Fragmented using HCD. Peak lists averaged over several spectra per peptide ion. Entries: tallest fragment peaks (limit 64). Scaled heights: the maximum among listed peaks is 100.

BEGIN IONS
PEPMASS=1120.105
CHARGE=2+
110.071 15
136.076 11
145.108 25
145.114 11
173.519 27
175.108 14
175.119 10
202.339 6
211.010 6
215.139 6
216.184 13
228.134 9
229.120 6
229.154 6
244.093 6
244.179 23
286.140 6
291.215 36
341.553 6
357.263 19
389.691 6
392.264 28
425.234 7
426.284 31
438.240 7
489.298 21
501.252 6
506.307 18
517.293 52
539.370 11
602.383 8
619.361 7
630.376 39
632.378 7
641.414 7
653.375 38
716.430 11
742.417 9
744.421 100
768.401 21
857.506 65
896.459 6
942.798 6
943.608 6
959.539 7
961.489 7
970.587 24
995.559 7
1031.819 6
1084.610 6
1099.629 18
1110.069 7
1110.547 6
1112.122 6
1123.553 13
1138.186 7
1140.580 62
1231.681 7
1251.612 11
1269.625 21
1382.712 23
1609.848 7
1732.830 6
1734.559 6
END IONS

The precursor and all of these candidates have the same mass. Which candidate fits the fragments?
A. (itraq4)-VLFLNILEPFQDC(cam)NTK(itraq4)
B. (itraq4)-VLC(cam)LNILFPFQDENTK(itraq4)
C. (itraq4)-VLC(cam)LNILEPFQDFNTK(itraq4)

C fits best.

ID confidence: very strong, 99%
Fragment ions: 291.215 is y1, 392.264 is y2, 506.307 is y3, 653.375 is y4, 768.401 is y5, 896.459 is y6, 1140.580 is y8, 1269.625 is y9, 1382.712 is y10, 1609.848 is y12, 244.179 is b1, 357.263 is b2, 517.293 is b3, 630.376 is b4, 744.421 is b5, 857.506 is b6, 970.587 is b7, 1099.629 is b8, 1123.553 is y8-NH3, 1251.612 is y9-H2O, 216.184 is a1, 489.298 is a3, 602.383 is a4, 716.430 is a5, 228.134 is int. LN, 244.093 is int. QD, 501.252 is int. LC(cam)LN, 145.108 is whole tag